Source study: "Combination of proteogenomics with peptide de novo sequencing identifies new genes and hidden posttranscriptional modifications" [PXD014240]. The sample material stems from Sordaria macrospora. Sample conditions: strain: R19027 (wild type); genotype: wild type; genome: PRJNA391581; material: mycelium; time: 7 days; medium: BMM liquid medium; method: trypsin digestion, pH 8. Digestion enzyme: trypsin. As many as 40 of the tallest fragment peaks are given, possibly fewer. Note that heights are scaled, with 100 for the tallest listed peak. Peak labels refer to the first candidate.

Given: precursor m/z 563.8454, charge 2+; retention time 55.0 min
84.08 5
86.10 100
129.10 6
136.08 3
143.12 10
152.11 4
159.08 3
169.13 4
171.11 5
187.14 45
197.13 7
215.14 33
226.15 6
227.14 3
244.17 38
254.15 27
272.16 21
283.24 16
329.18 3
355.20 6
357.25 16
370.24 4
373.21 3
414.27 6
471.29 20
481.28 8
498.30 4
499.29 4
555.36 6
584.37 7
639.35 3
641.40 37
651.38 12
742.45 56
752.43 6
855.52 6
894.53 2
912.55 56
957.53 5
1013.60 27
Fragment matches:
244.17: y2 +PK
357.25: y3 +L
414.27: y4 +G
471.29: y5 +G
584.37: y6 +L
641.40: y7 +G
742.45: y8 +T
912.55: y10 +GL
1013.60: y11 +T
215.14: b2 +IT
272.16: b3 +G
129.10: y1-H2O
226.15: y2-H2O
227.14: y2-NH3
498.30: y11-H2O++
197.13: b2-H2O
254.15: b3-H2O
752.43: b9-H2O
187.14: a2
143.12: int. GL-CO
159.08: int. TG
171.11: int. GL
329.18: int. GLTG
373.21: int. TGLT
84.08: Imm-K-NH3
86.10: Imm-L/I
Suggested sequence: ITGLTGLGGLPK
Estimated confidence: 0.99
Alternative assignments: -
Modified residues: none | Elemental formula: C51H91N13O15 | Theoretical neutral mass: 1125.6758 Da | Precursor mass error: +0.4 ppm | Bonds covered: 10 of 11 | Residues whose order the peaks leave open: P11-K12